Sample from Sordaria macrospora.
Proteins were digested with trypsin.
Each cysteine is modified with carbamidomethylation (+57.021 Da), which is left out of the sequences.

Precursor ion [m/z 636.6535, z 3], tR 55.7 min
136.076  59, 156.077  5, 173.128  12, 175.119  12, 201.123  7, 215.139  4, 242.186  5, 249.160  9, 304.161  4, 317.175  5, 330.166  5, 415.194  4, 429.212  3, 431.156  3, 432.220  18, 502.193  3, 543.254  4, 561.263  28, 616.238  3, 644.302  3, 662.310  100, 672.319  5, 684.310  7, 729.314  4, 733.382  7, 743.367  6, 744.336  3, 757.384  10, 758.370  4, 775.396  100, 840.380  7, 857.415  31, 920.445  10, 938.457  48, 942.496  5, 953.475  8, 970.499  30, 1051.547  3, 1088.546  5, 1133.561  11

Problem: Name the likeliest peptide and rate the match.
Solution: LKWDEANLYLTEQER, probability 0.99

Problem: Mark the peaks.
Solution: 662.310 is y5, 775.396 is y6, 136.076 is immonium Y, 938.457 is y7, 857.415 is b7, 970.499 is b8, 561.263 is y4, 432.220 is y3, 175.119 is y1, 1133.561 is b9, 757.384 is y6-18, 920.445 is y7-18, 953.475 is b8-17, 840.380 is b7-17, 743.367 is b6, 242.186 is b2, 543.254 is y4-18, 304.161 is y2, 215.139 is internal-LT, 758.370 is y6-17, 415.194 is y3-17, 1051.547 is y8, 431.156 is internal-WDE, 502.193 is internal-WDEA, 429.212 is b7(2+), 644.302 is y5-18

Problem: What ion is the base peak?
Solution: What appears at m/z 662.310 is y5, namely the last 5 residues (TEQER), charge 1+.